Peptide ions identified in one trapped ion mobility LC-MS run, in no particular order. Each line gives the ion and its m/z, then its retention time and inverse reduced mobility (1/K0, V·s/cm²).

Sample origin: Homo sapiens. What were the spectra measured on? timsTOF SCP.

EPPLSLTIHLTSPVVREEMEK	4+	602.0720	44.2	0.905
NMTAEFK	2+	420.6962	18.7	0.765
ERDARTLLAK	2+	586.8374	15.5	0.889
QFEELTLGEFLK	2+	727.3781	53.5	1.021
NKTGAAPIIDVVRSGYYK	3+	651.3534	34.5	0.932
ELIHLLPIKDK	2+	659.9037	36.6	0.995
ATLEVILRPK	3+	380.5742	32.2	0.719
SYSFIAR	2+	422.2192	25.7	0.750
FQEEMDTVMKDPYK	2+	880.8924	30.7	1.089